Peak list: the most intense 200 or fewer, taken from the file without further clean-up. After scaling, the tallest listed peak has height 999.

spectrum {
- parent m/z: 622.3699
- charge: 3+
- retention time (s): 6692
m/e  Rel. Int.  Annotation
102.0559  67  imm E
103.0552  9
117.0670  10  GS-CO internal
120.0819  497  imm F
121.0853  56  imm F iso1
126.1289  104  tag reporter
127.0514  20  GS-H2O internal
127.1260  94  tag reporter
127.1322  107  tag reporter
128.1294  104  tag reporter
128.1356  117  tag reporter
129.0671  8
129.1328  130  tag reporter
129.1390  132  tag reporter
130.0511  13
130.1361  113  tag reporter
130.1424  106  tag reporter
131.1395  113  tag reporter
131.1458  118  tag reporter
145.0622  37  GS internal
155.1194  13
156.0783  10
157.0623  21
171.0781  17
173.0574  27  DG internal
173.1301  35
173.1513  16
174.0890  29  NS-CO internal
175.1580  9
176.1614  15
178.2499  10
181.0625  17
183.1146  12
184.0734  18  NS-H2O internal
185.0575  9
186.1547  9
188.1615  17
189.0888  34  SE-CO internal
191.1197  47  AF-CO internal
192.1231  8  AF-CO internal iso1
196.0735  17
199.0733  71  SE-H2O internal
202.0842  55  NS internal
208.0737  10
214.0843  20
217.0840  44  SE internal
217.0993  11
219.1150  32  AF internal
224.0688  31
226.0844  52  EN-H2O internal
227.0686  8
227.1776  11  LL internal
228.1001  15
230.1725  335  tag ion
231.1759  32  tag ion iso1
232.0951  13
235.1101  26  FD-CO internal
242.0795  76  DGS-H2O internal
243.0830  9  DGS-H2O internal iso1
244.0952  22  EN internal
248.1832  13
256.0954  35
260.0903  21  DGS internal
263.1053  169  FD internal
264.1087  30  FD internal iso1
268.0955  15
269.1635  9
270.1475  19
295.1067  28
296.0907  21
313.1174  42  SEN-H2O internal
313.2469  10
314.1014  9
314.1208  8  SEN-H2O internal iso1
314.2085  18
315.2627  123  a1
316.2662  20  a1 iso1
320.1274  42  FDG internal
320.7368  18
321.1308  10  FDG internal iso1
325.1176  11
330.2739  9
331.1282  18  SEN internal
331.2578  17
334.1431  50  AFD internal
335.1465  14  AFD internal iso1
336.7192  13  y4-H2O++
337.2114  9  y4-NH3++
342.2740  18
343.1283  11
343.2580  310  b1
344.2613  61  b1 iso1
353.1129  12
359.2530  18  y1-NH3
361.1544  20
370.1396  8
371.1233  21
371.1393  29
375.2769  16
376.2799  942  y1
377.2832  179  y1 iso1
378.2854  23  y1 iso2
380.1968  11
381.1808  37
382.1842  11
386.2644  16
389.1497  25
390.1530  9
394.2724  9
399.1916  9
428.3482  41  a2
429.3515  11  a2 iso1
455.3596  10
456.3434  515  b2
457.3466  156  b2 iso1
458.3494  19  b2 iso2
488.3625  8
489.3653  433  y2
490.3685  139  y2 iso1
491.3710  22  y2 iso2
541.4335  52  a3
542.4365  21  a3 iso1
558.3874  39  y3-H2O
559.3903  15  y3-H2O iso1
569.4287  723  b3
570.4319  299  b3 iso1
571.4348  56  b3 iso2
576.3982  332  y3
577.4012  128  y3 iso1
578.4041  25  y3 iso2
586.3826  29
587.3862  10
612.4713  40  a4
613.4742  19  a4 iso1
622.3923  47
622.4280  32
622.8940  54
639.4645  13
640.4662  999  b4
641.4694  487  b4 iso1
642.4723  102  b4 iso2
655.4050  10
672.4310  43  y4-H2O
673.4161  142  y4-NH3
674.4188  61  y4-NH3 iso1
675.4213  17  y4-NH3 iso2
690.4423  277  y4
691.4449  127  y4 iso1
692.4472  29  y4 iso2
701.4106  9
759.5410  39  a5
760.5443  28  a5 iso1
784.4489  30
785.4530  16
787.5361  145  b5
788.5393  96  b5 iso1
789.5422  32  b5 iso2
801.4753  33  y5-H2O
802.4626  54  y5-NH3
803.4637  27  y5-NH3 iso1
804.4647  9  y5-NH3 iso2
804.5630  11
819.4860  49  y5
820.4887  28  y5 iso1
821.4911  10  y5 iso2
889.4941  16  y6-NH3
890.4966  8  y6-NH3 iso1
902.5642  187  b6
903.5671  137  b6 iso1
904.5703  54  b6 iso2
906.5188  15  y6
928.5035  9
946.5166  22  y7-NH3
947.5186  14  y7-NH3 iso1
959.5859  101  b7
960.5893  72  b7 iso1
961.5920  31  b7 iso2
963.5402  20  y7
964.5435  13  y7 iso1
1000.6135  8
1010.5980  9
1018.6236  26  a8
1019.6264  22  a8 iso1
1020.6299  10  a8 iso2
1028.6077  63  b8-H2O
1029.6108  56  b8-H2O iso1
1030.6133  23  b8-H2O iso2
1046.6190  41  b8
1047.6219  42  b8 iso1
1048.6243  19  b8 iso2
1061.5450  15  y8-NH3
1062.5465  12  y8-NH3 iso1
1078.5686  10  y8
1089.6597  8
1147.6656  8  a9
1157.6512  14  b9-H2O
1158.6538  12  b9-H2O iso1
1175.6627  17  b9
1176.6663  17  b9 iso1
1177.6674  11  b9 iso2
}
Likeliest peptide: (+229.16)-ILLAFDGSENSLK(+229.16) - near certain
Modified residues: a TMT 6/10/11-plex tag on the N-terminus and a TMT 6/10/11-plex tag on K13 | Formula: C79[13C]8H143N17[15N]2O25 | Calculated mass: 1864.0712 Da | From protein: UspA domain protein (Dhaf_4616, B8FXL6) | Protein positions: 5-17 | Species: Desulfitobacterium hafniense | Neutral mass: 1864.088 Da | Order not fixed by the main ion series: none

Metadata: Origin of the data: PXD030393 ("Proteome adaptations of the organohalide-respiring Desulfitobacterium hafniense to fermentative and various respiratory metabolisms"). The sample under study is from Desulfitobacterium hafniense DCB-2. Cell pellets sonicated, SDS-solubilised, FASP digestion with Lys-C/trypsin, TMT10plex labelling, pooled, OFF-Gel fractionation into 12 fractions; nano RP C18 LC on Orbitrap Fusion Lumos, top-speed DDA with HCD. Sample details: strain: DCB-2; material: cells; extract: OFF-Gel peptide fraction; fraction: 02. The protease used was trypsin. MS/MS on Orbitrap Fusion Lumos, fragmentation by HCD.